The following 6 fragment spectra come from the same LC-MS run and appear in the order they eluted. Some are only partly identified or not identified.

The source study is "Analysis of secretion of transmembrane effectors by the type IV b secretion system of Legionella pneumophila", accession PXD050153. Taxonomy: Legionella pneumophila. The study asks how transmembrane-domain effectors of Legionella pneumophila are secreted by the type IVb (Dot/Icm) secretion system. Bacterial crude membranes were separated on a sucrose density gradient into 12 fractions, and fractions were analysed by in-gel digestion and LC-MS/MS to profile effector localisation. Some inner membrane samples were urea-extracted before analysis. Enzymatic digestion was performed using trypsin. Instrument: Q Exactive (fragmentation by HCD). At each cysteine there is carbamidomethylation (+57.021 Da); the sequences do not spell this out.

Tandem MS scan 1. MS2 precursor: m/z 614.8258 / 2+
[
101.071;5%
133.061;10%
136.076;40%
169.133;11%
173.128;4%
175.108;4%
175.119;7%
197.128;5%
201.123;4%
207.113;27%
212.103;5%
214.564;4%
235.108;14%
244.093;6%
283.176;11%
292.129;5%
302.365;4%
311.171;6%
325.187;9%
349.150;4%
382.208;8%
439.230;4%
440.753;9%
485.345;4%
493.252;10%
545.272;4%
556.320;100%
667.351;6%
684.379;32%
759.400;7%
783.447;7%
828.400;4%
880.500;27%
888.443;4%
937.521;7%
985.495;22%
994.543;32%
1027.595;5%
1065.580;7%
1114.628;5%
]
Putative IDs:
  YAGGPVQPGQVR - 99%
Peak identities: Q immonium = 101.071; Y immonium = 136.076; internal PV-CO = 169.133; y1+ = 175.119; internal PV = 197.128; a2+ = 207.113; internal GGP = 212.103; b2+ = 235.108; b3+ = 292.129; internal GGPV = 311.171; internal PVQ = 325.187; b4+ = 349.150; internal GPVQ = 382.208; y8++ = 440.753; b6+ = 545.272; y5+ = 556.320; y6-NH3+ = 667.351; y6+ = 684.379; y7+ = 783.447; y8+ = 880.500; y9+ = 937.521; y10+ = 994.543; y11+ = 1065.580

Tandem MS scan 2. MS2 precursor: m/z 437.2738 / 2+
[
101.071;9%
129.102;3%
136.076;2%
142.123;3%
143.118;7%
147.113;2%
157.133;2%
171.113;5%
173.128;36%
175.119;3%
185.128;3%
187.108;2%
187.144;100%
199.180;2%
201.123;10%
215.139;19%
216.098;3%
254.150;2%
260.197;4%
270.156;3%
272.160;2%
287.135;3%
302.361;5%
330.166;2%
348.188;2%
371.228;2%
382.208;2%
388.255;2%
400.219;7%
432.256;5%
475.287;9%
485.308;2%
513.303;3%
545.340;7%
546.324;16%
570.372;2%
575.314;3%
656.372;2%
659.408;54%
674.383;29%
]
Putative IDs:
  TILASQLK - 99%
Peak identities: Q immonium = 101.071; y1-H2O+ = 129.102; y1+ = 147.113; internal LA-CO = 157.133; internal LA = 185.128; a2+ = 187.144; b2+ = 215.139; internal SQ = 216.098; internal LAS-H2O = 254.150; y2+ = 260.197; internal LAS = 272.160; internal ASQ = 287.135; y3-NH3+ = 371.228; y3+ = 388.255; internal LASQ = 400.219; y4+ = 475.287; y5+ = 546.324; y6+ = 659.408

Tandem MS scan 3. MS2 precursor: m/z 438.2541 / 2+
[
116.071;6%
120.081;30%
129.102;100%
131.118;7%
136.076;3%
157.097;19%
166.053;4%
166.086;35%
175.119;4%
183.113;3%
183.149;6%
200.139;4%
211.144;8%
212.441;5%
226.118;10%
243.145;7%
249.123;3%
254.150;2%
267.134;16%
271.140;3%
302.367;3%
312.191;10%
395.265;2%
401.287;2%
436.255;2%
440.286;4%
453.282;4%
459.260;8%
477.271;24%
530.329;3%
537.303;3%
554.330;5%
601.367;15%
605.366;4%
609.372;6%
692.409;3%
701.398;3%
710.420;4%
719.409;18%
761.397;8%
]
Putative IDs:
  GVNKPLTF - 99%
Peak identities: F immonium = 120.081; a2+ = 129.102; b2+ = 157.097; y1+ = 166.086; internal PL-CO = 183.149; internal PL = 211.144; a3+ = 243.145; y2-H2O+ = 249.123; y2+ = 267.134; b3+ = 271.140; internal PLT = 312.191; internal KPLT = 440.286; internal NKPL = 453.282; y4-H2O+ = 459.260; y4+ = 477.271; y5+ = 605.366; b6+ = 609.372; b7-H2O+ = 692.409; y6-H2O+ = 701.398; b7+ = 710.420; y6+ = 719.409

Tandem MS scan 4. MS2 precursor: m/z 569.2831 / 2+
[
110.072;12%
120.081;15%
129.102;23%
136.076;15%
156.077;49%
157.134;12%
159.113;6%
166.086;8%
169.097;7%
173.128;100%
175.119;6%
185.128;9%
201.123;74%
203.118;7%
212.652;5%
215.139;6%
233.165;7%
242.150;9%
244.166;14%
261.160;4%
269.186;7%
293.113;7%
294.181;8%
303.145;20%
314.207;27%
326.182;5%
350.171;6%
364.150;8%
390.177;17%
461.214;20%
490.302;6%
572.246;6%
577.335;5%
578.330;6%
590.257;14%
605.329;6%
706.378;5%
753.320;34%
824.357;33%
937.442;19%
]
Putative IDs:
  SLLAYEASFH - 99%
Peak identities: H immonium = 110.072; F immonium = 120.081; Y immonium = 136.076; y1+ = 156.077; internal LA-CO = 157.134; a2+ = 173.128; internal LA = 185.128; b2+ = 201.123; internal YE = 293.113; y2+ = 303.145; b3+ = 314.207; internal AYE = 364.150; y3+ = 390.177; y4+ = 461.214; y5-H2O+ = 572.246; y5+ = 590.257; y6+ = 753.320; y7+ = 824.357; y8+ = 937.442

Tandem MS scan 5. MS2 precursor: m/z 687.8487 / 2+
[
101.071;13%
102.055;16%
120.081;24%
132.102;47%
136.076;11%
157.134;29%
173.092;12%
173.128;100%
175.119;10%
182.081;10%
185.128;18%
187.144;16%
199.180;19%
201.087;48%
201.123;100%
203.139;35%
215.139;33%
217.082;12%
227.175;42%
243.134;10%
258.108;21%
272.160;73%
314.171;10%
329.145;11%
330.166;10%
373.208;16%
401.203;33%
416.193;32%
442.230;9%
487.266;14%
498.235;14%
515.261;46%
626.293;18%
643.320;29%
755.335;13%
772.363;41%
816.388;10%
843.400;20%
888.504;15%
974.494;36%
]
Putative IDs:
  SIAEPGFNVQEAL - 99%
Peak identities: Q immonium = 101.071; E immonium = 102.055; F immonium = 120.081; y1+ = 132.102; internal AE-CO = 173.092; a2+ = 173.128; y2-H2O+ = 185.128; internal AE = 201.087; b2+ = 201.123; y2+ = 203.139; internal QE = 258.108; b3+ = 272.160; y3-H2O+ = 314.171; internal QEA = 329.145; a4+ = 373.208; b4+ = 401.203; internal PGFN = 416.193; y4-H2O+ = 442.230; internal PGFNV = 515.261; internal PGFNVQ = 643.320; b8+ = 816.388; y9+ = 974.494

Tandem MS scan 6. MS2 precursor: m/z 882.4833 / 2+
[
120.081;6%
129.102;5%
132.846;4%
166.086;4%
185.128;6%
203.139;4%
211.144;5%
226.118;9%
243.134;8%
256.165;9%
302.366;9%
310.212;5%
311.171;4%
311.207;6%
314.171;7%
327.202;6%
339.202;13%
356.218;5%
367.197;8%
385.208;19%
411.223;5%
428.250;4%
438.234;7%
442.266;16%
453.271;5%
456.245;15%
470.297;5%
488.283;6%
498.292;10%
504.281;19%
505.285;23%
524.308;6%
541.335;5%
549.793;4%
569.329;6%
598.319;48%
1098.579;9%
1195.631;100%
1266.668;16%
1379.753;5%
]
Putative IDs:
  AALELAPPE(me)LAADIAER - 30%
Peak identities: internal AL = 185.128; internal LE = 243.134; b3+ = 256.165; internal ALE = 314.171; internal LEL = 356.218; b4-H2O+ = 367.197; b4+ = 385.208; internal ELAP = 411.223; a5+ = 470.297; y4+ = 488.283; b5+ = 498.292; a6+ = 541.335; y10++ = 549.793; b6+ = 569.329; y11++ = 598.319; y10+ = 1098.579; y11+ = 1195.631; y12+ = 1266.668; y13+ = 1379.753